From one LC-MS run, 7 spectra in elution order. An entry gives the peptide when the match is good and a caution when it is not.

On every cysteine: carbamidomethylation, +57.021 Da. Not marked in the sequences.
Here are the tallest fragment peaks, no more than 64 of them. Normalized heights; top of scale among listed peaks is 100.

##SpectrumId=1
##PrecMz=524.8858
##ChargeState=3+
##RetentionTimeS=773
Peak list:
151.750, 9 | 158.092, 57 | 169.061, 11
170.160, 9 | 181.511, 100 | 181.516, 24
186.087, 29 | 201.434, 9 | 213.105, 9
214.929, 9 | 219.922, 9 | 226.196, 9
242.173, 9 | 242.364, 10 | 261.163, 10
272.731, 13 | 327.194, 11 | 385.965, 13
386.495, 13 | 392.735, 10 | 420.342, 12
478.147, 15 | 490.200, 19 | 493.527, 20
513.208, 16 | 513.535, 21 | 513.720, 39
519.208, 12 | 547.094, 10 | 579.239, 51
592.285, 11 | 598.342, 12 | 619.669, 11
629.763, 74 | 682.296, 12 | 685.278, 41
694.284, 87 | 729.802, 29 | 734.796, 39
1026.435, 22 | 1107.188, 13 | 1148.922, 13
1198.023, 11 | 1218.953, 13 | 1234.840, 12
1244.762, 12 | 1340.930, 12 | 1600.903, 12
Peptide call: NAETMCEGDRFDK
Confidence: strong, 90%
Other candidates: nothing close
Formula: C62H97N19O25S2; From protein: Kinesin associated protein (KAP, Q5G8B9); Measured neutral mass: 1571.636 Da; Stretches of unproven order: C6-K13
Marked peaks: y8 = 1026.435, y8^2+ = 513.720, y9^2+ = 579.239, y10^2+ = 629.763, y11^2+ = 694.284, y12^2+ = 729.802, b2 = 186.087, y11-18^2+ = 685.278, b2-17 = 169.061, a2 = 158.092, precursor-17^3+ = 519.208

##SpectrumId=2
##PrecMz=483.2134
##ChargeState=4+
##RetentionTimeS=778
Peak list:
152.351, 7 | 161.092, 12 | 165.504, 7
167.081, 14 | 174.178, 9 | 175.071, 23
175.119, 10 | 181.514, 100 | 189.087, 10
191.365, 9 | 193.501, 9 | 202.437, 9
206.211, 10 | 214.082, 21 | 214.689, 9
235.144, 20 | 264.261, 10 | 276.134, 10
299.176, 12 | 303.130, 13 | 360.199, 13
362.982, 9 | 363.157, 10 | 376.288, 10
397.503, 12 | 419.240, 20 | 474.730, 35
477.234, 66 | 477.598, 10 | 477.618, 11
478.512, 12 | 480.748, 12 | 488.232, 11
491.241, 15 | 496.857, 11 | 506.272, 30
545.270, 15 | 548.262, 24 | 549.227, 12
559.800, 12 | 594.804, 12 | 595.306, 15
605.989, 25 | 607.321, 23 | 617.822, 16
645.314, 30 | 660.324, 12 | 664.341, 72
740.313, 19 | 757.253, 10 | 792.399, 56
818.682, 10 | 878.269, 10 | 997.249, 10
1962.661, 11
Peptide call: TSYVAQHMHDDPGMNAR
Confidence: strong, 90%
Other candidates: nothing close
Formula: C79H120N26O27S2; From protein: Flagellar associated protein (CHLRE_05g238280v5, A0A2K3DSZ7); Measured neutral mass: 1928.824 Da; Stretches of unproven order: T1-S2, Y3-V4, A5-D11, N15-A16
Marked peaks: y1 = 175.119, y3 = 360.199, y4 = 491.241, y5 = 548.262, y6 = 645.314, y13^2+ = 740.313, b2 = 189.087, a2 = 161.092

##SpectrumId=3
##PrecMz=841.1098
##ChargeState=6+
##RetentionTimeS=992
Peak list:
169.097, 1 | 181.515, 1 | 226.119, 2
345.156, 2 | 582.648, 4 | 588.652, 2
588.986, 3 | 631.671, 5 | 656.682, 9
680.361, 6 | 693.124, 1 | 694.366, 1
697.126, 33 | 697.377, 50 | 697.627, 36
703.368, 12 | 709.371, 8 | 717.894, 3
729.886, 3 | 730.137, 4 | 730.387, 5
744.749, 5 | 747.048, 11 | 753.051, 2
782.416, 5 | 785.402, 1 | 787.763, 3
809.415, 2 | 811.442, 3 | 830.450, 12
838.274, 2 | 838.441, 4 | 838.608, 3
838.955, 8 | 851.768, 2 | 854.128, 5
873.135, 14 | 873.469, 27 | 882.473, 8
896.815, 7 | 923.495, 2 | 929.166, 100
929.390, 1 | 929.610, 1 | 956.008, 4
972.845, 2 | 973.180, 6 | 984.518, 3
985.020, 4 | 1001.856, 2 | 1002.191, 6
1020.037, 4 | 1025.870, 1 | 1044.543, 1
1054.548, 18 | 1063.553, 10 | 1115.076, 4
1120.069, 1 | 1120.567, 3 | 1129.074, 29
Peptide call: unidentified
Measured neutral mass: 5040.615 Da

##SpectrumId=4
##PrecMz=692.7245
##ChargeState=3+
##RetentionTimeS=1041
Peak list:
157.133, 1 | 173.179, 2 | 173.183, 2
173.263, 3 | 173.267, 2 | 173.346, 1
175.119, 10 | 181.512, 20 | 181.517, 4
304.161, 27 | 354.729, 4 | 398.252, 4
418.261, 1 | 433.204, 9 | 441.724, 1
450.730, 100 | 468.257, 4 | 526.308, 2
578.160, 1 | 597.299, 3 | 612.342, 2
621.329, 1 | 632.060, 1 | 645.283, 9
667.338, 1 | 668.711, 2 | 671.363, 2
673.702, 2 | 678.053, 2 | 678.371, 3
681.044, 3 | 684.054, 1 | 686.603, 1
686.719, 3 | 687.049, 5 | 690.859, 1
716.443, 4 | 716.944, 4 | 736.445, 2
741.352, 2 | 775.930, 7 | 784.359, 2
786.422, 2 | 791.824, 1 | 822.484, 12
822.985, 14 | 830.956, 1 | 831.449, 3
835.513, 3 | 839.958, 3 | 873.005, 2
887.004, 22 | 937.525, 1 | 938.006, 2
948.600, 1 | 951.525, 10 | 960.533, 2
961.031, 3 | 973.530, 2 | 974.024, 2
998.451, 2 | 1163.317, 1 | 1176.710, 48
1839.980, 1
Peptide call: LAGRQPLVLLDVRPDEER
Confidence: very strong, 99%
Other candidates: nothing close
Formula: C90H154N28O28; From protein: Uncharacterized protein (CHLRE_17g718750v5, A0A2K3CQ70); Measured neutral mass: 2075.152 Da; Stretches of unproven order: L1-G3, P6-L7, L10-D11, V12-R13, P14-D15
Marked peaks: y1 = 175.119, y2 = 304.161, y3 = 433.204, y5 = 645.283, y7^2+ = 450.730, y10^2+ = 621.329, y13^2+ = 775.930, y14^2+ = 839.958, y15^3+ = 612.342, b4 = 398.252, b5 = 526.308, b7 = 736.445, b8 = 835.513, b8^2+ = 418.261, b9 = 948.600, b11 = 1176.710, b13^2+ = 716.443, b15^2+ = 822.484, b16^2+ = 887.004, b17^2+ = 951.525, y6-17 = 784.359, y7-18^2+ = 441.724, y8-17 = 998.451, y14-18^2+ = 830.956, y14-17^2+ = 831.449, y16-17^2+ = 938.006, y17-17^2+ = 973.530, a2 = 157.133, precursor-18^3+ = 686.719, precursor-17^3+ = 687.049, DVRP internal = 468.257, b13^2+ 13C = 716.944, b15^2+ 13C = 822.985, y17-17^2+ 13C = 974.024

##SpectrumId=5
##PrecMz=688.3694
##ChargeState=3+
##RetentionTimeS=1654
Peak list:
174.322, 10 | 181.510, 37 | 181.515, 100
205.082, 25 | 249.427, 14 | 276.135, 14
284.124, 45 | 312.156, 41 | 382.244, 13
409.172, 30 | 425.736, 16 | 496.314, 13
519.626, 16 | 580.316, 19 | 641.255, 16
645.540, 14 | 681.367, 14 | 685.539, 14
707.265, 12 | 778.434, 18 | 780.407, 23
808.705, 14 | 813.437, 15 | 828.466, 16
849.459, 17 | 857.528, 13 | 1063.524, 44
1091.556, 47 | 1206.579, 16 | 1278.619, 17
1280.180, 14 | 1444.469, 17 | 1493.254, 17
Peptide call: no reliable match
Measured neutral mass: 2062.086 Da

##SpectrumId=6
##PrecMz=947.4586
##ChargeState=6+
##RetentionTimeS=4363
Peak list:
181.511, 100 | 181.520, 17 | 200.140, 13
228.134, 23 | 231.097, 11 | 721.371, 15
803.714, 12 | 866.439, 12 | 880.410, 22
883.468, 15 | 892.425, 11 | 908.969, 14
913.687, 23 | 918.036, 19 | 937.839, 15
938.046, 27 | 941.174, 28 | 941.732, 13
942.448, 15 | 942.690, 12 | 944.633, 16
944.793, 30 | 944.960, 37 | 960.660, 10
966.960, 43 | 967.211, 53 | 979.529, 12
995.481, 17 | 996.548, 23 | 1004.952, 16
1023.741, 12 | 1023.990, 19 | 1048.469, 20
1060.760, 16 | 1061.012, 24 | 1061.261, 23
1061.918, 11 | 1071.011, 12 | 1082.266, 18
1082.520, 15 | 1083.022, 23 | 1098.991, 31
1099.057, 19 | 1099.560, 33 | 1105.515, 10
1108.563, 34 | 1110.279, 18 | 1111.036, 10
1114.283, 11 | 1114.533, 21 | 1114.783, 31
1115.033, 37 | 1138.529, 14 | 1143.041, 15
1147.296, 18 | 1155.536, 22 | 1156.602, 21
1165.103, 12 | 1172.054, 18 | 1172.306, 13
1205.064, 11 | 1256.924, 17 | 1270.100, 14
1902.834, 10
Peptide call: unassigned
Measured neutral mass: 5678.708 Da

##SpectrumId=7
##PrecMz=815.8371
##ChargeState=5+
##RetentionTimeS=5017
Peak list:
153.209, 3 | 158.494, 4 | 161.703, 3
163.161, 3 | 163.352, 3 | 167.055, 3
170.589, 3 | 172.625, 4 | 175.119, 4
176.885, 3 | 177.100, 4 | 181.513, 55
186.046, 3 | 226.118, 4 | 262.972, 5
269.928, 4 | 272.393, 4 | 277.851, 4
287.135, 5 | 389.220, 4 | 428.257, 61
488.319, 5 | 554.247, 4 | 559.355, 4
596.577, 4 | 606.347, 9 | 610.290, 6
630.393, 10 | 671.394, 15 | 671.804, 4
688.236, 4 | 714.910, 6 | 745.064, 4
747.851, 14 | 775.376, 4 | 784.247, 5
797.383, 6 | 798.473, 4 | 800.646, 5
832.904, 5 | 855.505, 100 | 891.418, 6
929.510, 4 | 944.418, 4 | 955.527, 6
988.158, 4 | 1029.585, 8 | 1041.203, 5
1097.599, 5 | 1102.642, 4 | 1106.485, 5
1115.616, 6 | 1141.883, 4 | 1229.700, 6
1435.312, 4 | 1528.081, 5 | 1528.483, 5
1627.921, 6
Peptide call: ALGLTTLQMVSLISQAPTTPDGM(ox)VQYIQFVPQAASIIR
Confidence: strong, 90%
Other candidates: nothing close
Formula: C182H300N46O55S2; Measured neutral mass: 4074.149 Da; Stretches of unproven order: A1-Q8, V10-S11, L12-A16, P17-I27, Q28-V30, P31-Q32, S35-I37
Marked peaks: y1 = 175.119, y4 = 488.319, y5 = 559.355, y6 = 630.393, y8 = 855.505, y8^2+ = 428.257, y11 = 1229.700, b8 = 798.473, b9 = 929.510, b11 = 1115.616, b16 = 1627.921, y11-18^2+ = 606.347, b11-18 = 1097.599, PQ internal = 226.118, SQA internal = 287.135, IQF internal = 389.220

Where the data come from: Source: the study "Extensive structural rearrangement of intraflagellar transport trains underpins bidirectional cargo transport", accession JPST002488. Source species: Chlamydomonas reinhardtii. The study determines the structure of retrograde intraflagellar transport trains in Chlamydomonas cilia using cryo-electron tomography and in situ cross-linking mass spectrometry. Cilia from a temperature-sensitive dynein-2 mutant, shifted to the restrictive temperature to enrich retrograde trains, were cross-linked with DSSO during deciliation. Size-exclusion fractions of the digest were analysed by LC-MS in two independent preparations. The proteins underwent trypsin digestion. The measurements were made on Orbitrap Eclipse.